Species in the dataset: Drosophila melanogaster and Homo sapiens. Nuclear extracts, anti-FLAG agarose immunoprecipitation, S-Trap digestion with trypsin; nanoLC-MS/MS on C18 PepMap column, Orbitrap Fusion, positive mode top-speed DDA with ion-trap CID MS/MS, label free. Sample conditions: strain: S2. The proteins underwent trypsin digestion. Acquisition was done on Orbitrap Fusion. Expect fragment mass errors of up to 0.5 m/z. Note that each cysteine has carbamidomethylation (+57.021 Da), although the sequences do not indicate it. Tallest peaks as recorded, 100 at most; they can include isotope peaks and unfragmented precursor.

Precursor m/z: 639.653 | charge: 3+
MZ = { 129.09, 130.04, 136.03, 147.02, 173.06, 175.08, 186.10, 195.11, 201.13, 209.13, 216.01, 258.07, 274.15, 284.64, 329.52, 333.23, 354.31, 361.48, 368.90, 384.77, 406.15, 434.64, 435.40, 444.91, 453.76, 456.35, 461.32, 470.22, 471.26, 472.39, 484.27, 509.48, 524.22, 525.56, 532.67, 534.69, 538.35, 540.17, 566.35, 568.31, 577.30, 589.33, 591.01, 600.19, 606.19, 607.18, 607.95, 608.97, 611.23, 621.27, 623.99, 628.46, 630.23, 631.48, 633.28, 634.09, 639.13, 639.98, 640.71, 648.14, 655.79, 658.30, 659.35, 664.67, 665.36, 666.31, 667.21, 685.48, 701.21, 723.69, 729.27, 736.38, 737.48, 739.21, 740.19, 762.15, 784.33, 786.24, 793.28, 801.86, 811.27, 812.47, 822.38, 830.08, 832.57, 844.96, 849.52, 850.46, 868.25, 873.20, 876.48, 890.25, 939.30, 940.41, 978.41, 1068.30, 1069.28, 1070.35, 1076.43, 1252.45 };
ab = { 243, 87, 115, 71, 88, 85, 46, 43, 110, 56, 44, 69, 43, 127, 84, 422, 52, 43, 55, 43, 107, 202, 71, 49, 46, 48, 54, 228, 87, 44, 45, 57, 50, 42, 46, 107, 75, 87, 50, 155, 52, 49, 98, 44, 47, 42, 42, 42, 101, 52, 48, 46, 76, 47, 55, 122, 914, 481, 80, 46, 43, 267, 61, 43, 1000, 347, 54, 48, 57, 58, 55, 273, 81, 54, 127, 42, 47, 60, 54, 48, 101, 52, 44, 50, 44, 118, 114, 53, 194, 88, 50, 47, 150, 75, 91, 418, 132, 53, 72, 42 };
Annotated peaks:
m/z 175.08: y1+
m/z 209.13: a2+
m/z 284.64: y5++
m/z 333.23: y6++
m/z 406.15: b8++
m/z 434.64: b9++
m/z 470.22: b10++
m/z 471.26: y4+
m/z 524.22: b5+
m/z 534.69: b11++
m/z 568.31: y5+
m/z 589.33: y12++
m/z 591.01: b12++
m/z 611.23: b6+
m/z 665.36: y6+
m/z 666.31: y6+ isotope
m/z 736.38: y7+
m/z 737.48: y7+ isotope
m/z 740.19: b7+
m/z 793.28: b8-H2O+
m/z 811.27: b8+
m/z 849.52: y8+
m/z 850.46: y8+ isotope
m/z 868.25: b9+
m/z 939.30: b10+
m/z 940.41: b10+ isotope
m/z 978.41: y9+
m/z 1068.30: b11+
m/z 1069.28: b11+ isotope
m/z 1252.45: b13+
Rank 1: HVDGDSEAGAELAPPPAKR [99%]
Mods: none
Calculated mass: 1915.9388 Da
Explained intensity: 47%
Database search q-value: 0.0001
Protein match: JIL-1 anchoring and stabilizing protein, isoform A (Jasper, Q9VAA9)
Protein positions: 155-173
Taxon: Drosophila melanogaster
Precursor neutral mass: 1915.937 Da
Order not shown by the fragments: H1-D5, P16-K18